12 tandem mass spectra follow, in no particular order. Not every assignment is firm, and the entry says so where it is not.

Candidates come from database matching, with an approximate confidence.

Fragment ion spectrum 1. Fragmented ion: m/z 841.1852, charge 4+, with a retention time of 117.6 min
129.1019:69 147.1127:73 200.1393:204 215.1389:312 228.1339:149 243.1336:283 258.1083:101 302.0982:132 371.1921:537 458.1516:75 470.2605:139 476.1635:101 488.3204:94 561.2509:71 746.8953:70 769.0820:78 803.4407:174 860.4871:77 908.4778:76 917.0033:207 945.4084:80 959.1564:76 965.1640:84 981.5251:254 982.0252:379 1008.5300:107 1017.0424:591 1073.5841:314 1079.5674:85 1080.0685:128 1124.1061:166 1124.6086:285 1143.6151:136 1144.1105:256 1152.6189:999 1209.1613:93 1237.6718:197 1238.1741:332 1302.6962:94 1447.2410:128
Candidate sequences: {"LEQVSSDEGIGTLAENLLEALREH[Carbamidomethyl]PDVNKK": "40%", "LEQVSSDEGIGTLAENLLE[Carbamidomethyl]ALREHPDVNKK": "10%", "LEQVSSDEGIGTLAENLLEALRE[Carbamidomethyl]HPDVNKK": "10%", "LEQVSSDEGIGTLAENLLEALREHPD[Carbamidomethyl]VNKK": "5%", "other": "35%"}
Same sequence; the site is what is uncertain.
Fragment assignments for the first candidate: y20 2+ = 1152.62, y17 2+ = 1017.04, b3 = 371.19, y16 2+ isotope = 982.03, y22 2+ isotope = 1238.17, y18 2+ = 1073.58, a2 = 215.14, y19 2+ isotope = 1124.61, b2 = 243.13, y20-NH3 2+ = 1144.11, y16 2+ = 981.53, y15 2+ = 917.00, int QV-CO = 200.14, y22 2+ = 1237.67, y13 2+ = 803.44, y19 2+ = 1124.11, int QV = 228.13, b4 = 470.26, y20-H2O 2+ = 1143.62, int DEG = 302.10, y17-NH3 2+ = 1008.53, int EQ = 258.11, y4 = 488.32, y21 2+ = 1209.16, b9 = 945.41, y1 = 147.11, y12 2+ = 746.90, y1-H2O = 129.10

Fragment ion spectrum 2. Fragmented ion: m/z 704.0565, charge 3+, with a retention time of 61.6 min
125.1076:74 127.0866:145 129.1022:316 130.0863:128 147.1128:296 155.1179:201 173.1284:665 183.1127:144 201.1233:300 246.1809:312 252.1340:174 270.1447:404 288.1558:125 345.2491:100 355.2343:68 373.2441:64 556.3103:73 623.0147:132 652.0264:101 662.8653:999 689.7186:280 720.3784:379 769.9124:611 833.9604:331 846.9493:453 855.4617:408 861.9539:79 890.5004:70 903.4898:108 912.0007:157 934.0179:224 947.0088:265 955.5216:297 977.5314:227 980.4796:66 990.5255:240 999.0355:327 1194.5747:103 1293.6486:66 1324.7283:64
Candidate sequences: {"LSSIK[Carbamyl]VDTRYTTTQQVVK": "90%"}
Modified residues: carbamylation on K5
Error: +2.2 ppm
Cleavages seen: 10 of 17
Order not fixed by the main ion series: T8-Q15
Fragment assignments: y11 2+ = 662.87, y3 2+ = 173.13, y13 2+ = 769.91, y14-NH3 2+ = 846.95, y14 2+ = 855.46, b3-H2O = 270.14, y12 2+ = 720.38, y17 2+ = 999.04, y1-H2O = 129.10, y2 = 246.18, b2 = 201.12, y16 2+ = 955.52, y1 = 147.11, y16-NH3 2+ = 947.01, y17-NH3 2+ = 990.53, y15 2+ = 912.00, b2-H2O = 183.11, y1-NH3 = 130.09, b3 = 288.16, y15-NH3 2+ = 903.49, y3 = 345.25, y11 = 1324.73

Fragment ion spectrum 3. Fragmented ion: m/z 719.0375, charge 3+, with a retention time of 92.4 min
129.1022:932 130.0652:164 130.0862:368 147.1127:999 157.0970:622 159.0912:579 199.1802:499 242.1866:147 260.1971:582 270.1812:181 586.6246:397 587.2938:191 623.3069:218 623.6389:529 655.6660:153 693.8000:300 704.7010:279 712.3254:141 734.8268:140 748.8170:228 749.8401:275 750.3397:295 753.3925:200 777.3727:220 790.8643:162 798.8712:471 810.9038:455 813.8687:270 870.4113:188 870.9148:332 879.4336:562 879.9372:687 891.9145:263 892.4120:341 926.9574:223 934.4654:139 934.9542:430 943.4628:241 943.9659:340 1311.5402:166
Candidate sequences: {"[Carbamyl]-LIQHDYSQRPDAEWLLK": "90%"}
Modified residues: carbamylation on the N-terminus
Error: +2.3 ppm
Cleavages seen: 9 of 16
Order not fixed by the main ion series: Y6-E13
Fragment assignments: y1 = 147.11, a1 = 129.10, y14 2+ isotope = 879.94, b1 = 157.10, y2 = 260.20, imm W = 159.09, y14 2+ = 879.43, b13 2+ = 798.87, y13 2+ = 810.90, y15-NH3 2+ = 934.95, y14 3+ = 586.62, y1-NH3 = 130.09, b14 2+ isotope = 892.41, y15 2+ isotope = 943.97, y14-NH3 2+ = 870.91, b14 2+ = 891.91, y15 2+ = 943.46, y12 2+ = 753.39, b2 = 270.18, a2 = 242.19, int PDAEWL = 712.33, y15-H2O 2+ = 934.47

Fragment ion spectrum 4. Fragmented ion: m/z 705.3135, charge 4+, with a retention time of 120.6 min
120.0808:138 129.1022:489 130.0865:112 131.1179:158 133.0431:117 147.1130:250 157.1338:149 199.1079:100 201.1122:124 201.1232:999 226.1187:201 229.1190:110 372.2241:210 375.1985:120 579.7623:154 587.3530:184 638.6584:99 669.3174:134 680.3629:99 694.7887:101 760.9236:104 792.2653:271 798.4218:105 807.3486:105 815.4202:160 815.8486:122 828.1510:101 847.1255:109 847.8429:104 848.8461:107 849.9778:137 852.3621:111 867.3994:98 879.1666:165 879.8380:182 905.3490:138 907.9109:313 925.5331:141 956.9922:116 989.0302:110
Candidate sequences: {"IC[Carbamidomethyl]QDC[Carbamidomethyl]DLVALLEDDSGM[Oxidation]ELLVNNK with a potassium ion in place of a proton (+37.956 Da); the site is not settled": "40%", "other": "60%"}
Fragment assignments: y1-H2O = 129.10, y16 2+ = 907.91, b6 = 792.27, y1 = 147.11, y5 = 587.35, y10 2+ = 579.76, b7 = 905.35, y14 2+ = 815.85, y3 = 375.20, imm C(cam) = 133.04, y1-NH3 = 130.09, y14-NH3 2+ = 807.35, y12 2+ = 694.79

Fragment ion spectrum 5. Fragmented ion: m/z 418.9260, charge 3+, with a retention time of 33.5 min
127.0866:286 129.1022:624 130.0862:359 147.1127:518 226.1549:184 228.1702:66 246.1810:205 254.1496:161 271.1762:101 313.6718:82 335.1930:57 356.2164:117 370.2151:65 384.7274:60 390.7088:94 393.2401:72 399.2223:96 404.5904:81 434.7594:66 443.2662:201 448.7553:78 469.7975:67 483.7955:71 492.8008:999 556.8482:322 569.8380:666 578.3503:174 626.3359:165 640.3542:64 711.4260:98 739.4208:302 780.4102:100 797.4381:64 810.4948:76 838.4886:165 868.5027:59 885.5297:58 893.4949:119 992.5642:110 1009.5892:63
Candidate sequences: {"[Carbamyl]-VKVNRQQLVK": "85%", "other": "15%"}
Modified residues: carbamylation on the N-terminus
Error: -0.5 ppm
Cleavages seen: 7 of 9
Order not fixed by the main ion series: N4-Q6
Fragment assignments: y8 2+ = 492.80, y1-H2O = 129.10, y1 = 147.11, y1-NH3 = 130.09, y9 2+ = 556.85, b2-H2O 2+ = 127.09, y2 = 246.18, y7 2+ = 443.27, b2-NH3 = 254.15, b8-NH3 = 992.56, b2 = 271.18, b7 2+ = 448.76, y2-H2O = 228.17, b8 = 1009.59, b6 2+ = 384.73, y7-NH3 = 868.50, y7 = 885.53

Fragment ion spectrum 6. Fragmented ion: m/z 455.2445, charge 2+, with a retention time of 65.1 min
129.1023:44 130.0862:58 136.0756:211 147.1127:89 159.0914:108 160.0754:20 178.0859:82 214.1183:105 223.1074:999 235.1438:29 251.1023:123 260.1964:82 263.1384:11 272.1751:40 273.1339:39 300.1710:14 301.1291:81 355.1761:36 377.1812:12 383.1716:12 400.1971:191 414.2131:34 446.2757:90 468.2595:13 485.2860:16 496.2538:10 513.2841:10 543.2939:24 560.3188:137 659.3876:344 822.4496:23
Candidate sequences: {"SYVNWIK": "99%"}
Modified residues: none
Error: -1.3 ppm
Cleavages seen: 6 of 6
Termini: one end was not made by the enzyme
Order not fixed by the main ion series: none
Fragment assignments: a2 = 223.11, y5 = 659.39, imm Y = 136.08, int VNW = 400.20, y4 = 560.32, b2 = 251.10, imm W = 159.09, int VN = 214.12, y3 = 446.28, y1 = 147.11, y2 = 260.20, int NW = 301.13, y1-NH3 = 130.09, y1-H2O = 129.10, int WI-CO = 272.18, int NW-CO = 273.13, int NWI = 414.21, int YV-CO = 235.14, y4-NH3 = 543.29, y6 = 822.45, int WI = 300.17, int YVN = 377.18, int YV = 263.14, int VNWI = 513.28

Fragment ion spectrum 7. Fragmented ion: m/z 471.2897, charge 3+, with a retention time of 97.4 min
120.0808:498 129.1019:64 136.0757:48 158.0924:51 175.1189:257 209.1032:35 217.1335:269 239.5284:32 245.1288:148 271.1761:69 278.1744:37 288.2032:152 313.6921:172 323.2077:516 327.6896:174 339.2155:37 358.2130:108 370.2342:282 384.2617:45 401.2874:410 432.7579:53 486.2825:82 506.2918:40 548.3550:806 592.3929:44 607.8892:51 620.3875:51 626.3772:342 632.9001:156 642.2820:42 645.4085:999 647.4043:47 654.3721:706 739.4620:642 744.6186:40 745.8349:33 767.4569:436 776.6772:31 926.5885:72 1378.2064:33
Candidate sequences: {"FLS[Dehydrated]RPALPFILR": "85%", "other": "15%"}
Modified residues: dehydration on S3
Error: -1.9 ppm
Cleavages seen: 8 of 11
Order not fixed by the main ion series: L2-R4, P5-A6
Fragment assignments: y5 = 645.41, y4 = 548.36, b6 = 654.37, a7 = 739.46, y5 2+ = 323.21, imm F = 120.08, b7 = 767.46, y3 = 401.29, a6 = 626.38, int PF-CO = 217.13, y1 = 175.12, b6 2+ = 327.69, y11 2+ = 632.90, y2 = 288.20, int PF = 245.13, int LPF = 358.21, b4 = 486.28, y8 = 926.59, y2-NH3 = 271.18, b8 2+ = 432.76, y1-NH3 = 158.09, y3-NH3 = 384.26, b9 2+ = 506.29, int LS[Dehydrated]R = 339.22

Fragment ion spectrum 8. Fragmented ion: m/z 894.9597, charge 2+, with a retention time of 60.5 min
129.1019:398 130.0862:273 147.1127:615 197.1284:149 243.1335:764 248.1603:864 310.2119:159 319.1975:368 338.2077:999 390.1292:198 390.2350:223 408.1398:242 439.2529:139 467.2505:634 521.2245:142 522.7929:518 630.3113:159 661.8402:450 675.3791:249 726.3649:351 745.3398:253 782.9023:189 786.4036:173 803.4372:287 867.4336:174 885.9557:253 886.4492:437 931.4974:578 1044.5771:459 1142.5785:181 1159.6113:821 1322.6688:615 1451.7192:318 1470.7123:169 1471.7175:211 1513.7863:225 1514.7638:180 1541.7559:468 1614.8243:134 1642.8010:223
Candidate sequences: {"[Glu->pyro-Glu]-ELLEYDLQQREAATK": "75%", "other": "25%"}
Fragment assignments: b3 = 338.21, y2 = 248.16, y10 = 1159.61, int LE = 243.13, b4 = 467.25, y11 = 1322.67, y1 = 147.11, y8 = 931.50, y9 2+ = 522.79, b13 = 1541.76, y9 = 1044.58, y11 2+ = 661.84, precursor-NH3 2+ = 886.45, y1-H2O = 129.10, y3 = 319.20, y12 2+ = 726.36, y12 = 1451.72, y7 = 803.44, y1-NH3 = 130.09, b6 = 745.34, precursor-H2O 2+ = 885.96, y6 = 675.38, int EYD = 408.14, b14 = 1642.80, y4 = 390.24, b12 isotope = 1471.72, int EYD-H2O = 390.13, y13 2+ = 782.90, y10-NH3 = 1142.58, y7-NH3 = 786.40, b12 = 1470.71, a3 = 310.21, b5 = 630.31, a2 = 197.13, int LEYD = 521.22, a4 = 439.25

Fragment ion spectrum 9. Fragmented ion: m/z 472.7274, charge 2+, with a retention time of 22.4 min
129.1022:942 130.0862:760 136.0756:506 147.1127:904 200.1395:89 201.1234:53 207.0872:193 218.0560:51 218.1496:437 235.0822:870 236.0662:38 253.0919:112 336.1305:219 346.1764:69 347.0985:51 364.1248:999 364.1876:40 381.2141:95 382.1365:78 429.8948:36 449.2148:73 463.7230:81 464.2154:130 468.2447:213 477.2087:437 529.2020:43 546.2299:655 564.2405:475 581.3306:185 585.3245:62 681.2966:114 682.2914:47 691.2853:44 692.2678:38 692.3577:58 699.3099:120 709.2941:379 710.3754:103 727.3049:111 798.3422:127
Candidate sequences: {"D[Dehydrated]HEISYAK": "85%", "other": "15%"}
Modified residues: dehydration on D1
Error: +0.3 ppm
Cleavages seen: 6 of 7
Order not fixed by the main ion series: D1-H2
Fragment assignments: b3 = 364.12, y1-H2O = 129.10, y1 = 147.11, b2 = 235.08, y1-NH3 = 130.09, b5-H2O = 546.23, imm Y = 136.08, b5 = 564.24, y2 = 218.15, b4 = 477.21, b6-H2O = 709.29, a3 = 336.13, y4 = 468.24, a2 = 207.09, y5 = 581.33, precursor-NH3 2+ = 464.22, b7 = 798.34, a6 = 699.31, b6 = 727.30, y6 = 710.38, y3 = 381.21, y2-H2O = 200.14, precursor-H2O 2+ = 463.72, a4 = 449.21, y6-H2O = 692.36, y2-NH3 = 201.12, y3-NH3 = 364.19

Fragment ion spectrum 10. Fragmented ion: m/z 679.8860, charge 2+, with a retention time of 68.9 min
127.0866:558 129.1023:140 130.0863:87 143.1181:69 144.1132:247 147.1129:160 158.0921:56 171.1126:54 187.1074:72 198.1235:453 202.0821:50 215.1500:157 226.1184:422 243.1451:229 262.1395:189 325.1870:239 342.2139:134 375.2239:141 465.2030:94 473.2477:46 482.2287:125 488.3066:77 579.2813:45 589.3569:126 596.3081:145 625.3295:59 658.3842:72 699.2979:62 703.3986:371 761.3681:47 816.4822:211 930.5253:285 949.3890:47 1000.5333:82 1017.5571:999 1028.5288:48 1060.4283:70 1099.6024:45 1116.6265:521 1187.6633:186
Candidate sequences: {"[Carbamyl]-KAVSNINTLLDK": "55%", "K[Carbamyl]AVSNINTLLDK": "35%"}
Same sequence; the site is what is uncertain.
Fragment assignments for the first candidate: y9 = 1017.56, y10 = 1116.63, b2-NH3 = 226.12, y6 = 703.40, y8 = 930.53, a1 = 144.11, b3-NH3 = 325.19, b2 = 243.15, y7 = 816.48, y2 = 262.14, y11 = 1187.66, y1 = 147.11, a2 = 215.15, y3 = 375.22, y1-H2O = 129.10, b3 = 342.21, y5 = 589.36, y1-NH3 = 130.09, y9-NH3 = 1000.53, y4 = 488.31, int VS = 187.11, int AV-CO = 143.12, int AV = 171.11, int SN = 202.08, y10-NH3 = 1099.60

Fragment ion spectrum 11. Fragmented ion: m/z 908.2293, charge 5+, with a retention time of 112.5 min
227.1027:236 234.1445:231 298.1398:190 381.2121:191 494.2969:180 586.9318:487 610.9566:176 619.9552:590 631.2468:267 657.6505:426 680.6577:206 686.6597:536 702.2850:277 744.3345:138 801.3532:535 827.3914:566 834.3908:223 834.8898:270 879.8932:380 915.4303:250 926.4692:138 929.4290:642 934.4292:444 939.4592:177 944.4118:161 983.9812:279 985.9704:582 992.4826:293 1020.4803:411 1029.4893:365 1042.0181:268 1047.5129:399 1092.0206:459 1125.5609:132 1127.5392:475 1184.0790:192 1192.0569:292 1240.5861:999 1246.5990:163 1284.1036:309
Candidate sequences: {"[Carbamidomethyl]-HFSSDAVPHPRFYC[Carbamidomethyl]VLSPEASEDDLNRLDSVAC[Carbamidomethyl]DVLFSK": "45%", "H[Carbamidomethyl]FSSDAVPHPRFYC[Carbamidomethyl]VLSPEASEDDLNRLDSVAC[Carbamidomethyl]DVLFSK": "25%", "other": "30%"}
Same sequence; the site is what is uncertain.
Fragment assignments for the first candidate: y11 = 1240.59, b15 2+ = 929.43, b15 3+ = 619.96, b16 2+ = 985.97, y22 3+ = 827.39, b17 3+ = 686.66, b7 = 801.35, b14 3+ = 586.93, y20 2+ = 1127.54, y19 2+ = 1092.02, b16 3+ = 657.65, b17-H2O 2+ = 1020.48, b14 2+ = 879.89, b17 2+ = 1029.49, y23 2+ = 1284.10, y21 2+ = 1192.06, y17 2+ = 983.98, b6 = 702.29, b5 = 631.25, int PE = 227.10, y2 = 234.14, y3 = 381.21, int PEA = 298.14, y4 = 494.30, y8 = 939.46, y16 2+ = 926.47, y10 = 1125.56

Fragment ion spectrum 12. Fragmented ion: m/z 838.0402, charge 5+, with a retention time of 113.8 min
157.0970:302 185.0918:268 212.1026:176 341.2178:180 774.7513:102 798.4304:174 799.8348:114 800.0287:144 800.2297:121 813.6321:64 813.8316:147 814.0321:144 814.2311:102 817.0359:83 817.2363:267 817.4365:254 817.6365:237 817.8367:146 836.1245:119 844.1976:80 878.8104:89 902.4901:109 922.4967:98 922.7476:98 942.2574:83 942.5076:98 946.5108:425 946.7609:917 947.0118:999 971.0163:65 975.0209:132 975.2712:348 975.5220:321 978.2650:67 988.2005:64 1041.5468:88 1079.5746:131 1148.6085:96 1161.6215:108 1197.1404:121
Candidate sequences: {"SPNPSLLH[Carbamidomethyl]LC[Carbamidomethyl]GSLAQLAC[Carbamidomethyl]VEPVRLQAWLTRMTTSPPK": "20%", "SPNPSLLHLC[Carbamidomethyl]GSLAQLAC[Carbamidomethyl]VE[Carbamidomethyl]PVRLQAWLTRMTTSPPK": "5%", "SPNPSLLHLC[Carbamidomethyl]GSLAQLAC[Carbamidomethyl]VEPVRLQAWLTRM[Carbamidomethyl]TTSPPK": "5%", "other": "70%"}
Same sequence; the site is what is uncertain.
Fragment assignments for the first candidate: a2 = 157.10, b2 = 185.09, y3 = 341.22

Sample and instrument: The digestion used trypsin. MS2 spectra: HCD, acquired on Orbitrap Exploris 480.